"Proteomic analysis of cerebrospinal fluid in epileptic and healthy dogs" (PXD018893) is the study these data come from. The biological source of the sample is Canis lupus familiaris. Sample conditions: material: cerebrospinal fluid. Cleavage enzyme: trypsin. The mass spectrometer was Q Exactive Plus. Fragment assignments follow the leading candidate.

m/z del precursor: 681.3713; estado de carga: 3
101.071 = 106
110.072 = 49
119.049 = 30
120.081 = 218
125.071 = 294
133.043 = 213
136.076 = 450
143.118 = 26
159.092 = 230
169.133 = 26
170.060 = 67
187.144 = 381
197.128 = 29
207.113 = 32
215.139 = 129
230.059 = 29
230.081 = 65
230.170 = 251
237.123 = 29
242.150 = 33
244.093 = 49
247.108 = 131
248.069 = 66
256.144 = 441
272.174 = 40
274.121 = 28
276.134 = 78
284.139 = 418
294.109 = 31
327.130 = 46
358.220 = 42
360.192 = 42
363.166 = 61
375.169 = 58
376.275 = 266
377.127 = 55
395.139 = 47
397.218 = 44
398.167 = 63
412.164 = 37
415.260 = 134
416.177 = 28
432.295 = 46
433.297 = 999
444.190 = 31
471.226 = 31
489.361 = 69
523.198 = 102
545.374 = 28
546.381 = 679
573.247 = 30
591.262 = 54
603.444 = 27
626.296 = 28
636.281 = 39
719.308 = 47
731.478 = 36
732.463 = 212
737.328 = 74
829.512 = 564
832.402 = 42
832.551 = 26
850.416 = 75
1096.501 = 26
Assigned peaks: 376.275 is y1, 433.297 is y2, 546.381 is y3, 732.463 is y4, 829.512 is y5, 415.260 is y5^2, 215.139 is b2, 375.169 is b3, 737.328 is b6, 850.416 is b7, 358.220 is y4-17^2, 197.128 is b2-18, 444.190 is b4-18, 591.262 is b5-18, 832.402 is b7-18, 187.144 is a2, 230.059 is int C(+57.02)S-18, 242.150 is int QI, 248.069 is int C(+57.02)S, 256.144 is int PW-28, 274.121 is int LC(+57.02), 276.134 is int FQ, 284.139 is int PW, 363.166 is int SFQ, 377.127 is int C(+57.02)SF-18, 395.139 is int C(+57.02)SF, 523.198 is int C(+57.02)SFQ, 101.071 is immonium Q, 120.081 is immonium F, 133.043 is immonium C(cam), 136.076 is immonium Y, 159.092 is immonium W, 230.170 is cleaved tag
Peptide: TLC(+57.02)SFQIYTVPWLGK(+229.16) (confidence 0.99)
Mods: carbamidomethylation on C3 and a TMT 6/10/11-plex tag on K15; Molecular formula: C94[13C]4H149N20[15N]O24S; Calculated monoisotopic mass: 2041.0910 Da; Share of listed intensity explained: 81%; From protein: Cystatin domain-containing protein (A0A8C0P7S5); Protein positions: 279-293; Species: Canis lupus; Order not fixed by the main ion series: T1-L2, S4-Q6, Y8-V10